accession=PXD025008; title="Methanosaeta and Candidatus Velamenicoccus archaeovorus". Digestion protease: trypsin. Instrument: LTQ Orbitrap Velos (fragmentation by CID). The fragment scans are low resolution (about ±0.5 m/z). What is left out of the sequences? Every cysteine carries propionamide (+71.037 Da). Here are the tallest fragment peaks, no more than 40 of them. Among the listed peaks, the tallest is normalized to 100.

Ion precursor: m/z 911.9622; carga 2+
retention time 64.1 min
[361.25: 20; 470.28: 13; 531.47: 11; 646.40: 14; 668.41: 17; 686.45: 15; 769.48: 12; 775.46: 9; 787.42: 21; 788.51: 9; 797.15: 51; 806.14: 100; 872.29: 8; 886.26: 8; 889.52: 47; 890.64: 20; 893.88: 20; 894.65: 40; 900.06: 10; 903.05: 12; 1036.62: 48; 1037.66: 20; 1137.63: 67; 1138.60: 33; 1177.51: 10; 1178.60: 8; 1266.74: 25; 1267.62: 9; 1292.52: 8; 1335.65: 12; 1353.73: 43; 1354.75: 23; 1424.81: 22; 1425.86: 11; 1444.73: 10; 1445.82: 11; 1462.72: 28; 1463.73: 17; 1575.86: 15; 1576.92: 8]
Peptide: VLWASETFNEDGILTK 99%
Formula: C83H127N19O27
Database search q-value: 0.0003
Observed mass: 1821.910 Da
Annotated peaks:
361.25,y3
470.28,b4
531.47,y5
646.40,y6
668.41,b6-H2O
686.45,b6
769.48,b7-H2O
775.46,y7
787.42,b7
788.51,b7 iso1
797.15,y14-H2O^2
806.14,y14^2
889.52,y8
890.64,y8 iso1
903.05,precursor-H2O^2
1036.62,y9
1037.66,y9 iso1
1137.63,y10
1138.60,y10 iso1
1177.51,b10
1178.60,b10 iso1
1266.74,y11
1267.62,y11 iso1
1292.52,b11
1335.65,y12-H2O
1353.73,y12
1354.75,y12 iso1
1424.81,y13
1425.86,y13 iso1
1444.73,b13-H2O
1462.72,b13
1463.73,b13 iso1
1575.86,b14
1576.92,b14 iso1